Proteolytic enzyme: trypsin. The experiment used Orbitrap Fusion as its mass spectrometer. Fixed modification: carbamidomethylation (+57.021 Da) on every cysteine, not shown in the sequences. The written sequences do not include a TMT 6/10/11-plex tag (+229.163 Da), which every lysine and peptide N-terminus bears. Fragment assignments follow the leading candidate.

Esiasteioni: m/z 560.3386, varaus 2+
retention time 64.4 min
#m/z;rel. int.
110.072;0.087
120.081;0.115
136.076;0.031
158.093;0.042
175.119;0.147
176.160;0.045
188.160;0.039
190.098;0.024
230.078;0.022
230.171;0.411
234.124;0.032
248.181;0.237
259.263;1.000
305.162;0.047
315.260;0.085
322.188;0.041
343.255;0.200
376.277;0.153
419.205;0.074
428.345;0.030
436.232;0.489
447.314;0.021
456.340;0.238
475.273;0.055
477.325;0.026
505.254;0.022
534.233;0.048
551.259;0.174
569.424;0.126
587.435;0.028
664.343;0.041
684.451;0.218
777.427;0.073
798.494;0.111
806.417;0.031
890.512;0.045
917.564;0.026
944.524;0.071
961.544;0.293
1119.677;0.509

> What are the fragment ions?
- 175.119: y(1) +R
- 322.188: y(2) +F
- 436.232: y(3) +N
- 551.259: y(4) +D
- 664.343: y(5) +I
- 777.427: y(6) +L
- 343.255: b(1) +L
- 456.340: b(2) +L
- 569.424: b(3) +I
- 684.451: b(4) +D
- 798.494: b(5) +N
- 158.093: y(1)-NH3
- 305.162: y(2)-NH3
- 419.205: y(3)-NH3
- 534.233: y(4)-NH3
- 315.260: a(1)
- 428.345: a(2)
- 1119.677: precursor
- 230.078: DN internal
- 120.081: immonium F
- 230.171: cleaved tag

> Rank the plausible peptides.
  LLIDNFR (0.99)

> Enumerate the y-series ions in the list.
y1, y2, y3, y4, y5 and y6.